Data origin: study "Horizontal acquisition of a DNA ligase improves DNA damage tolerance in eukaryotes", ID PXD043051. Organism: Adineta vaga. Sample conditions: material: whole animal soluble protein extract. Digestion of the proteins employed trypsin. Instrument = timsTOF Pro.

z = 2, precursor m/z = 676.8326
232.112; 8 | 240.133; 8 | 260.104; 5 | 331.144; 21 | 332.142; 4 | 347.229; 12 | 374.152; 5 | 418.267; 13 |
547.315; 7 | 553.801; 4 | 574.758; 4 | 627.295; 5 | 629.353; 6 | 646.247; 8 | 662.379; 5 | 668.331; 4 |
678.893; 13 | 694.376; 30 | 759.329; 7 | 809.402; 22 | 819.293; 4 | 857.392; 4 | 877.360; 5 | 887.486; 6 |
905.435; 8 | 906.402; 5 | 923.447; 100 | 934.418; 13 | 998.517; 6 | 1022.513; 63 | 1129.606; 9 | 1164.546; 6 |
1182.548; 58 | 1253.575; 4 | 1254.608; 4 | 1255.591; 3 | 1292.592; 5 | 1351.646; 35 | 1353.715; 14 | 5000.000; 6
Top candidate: VAC(cam)VNDFEASIK
Confidence: 0.99
Elemental formula: C58H93N15O20S; Share of listed intensity explained: 63%; Bonds covered: 8 of 11; Precursor neutral mass: 1351.651 Da
What each peak is: 331.144 -> b3, 347.229 -> y3, 374.152 -> internal C(cam)VN, 418.267 -> y4, 627.295 -> y11²⁺, 694.376 -> y6, 809.402 -> y7, 905.435 -> y8-H2O, 923.447 -> y8, 1022.513 -> y9, 1164.546 -> y10-H2O, 1182.548 -> y10, 1253.575 -> y11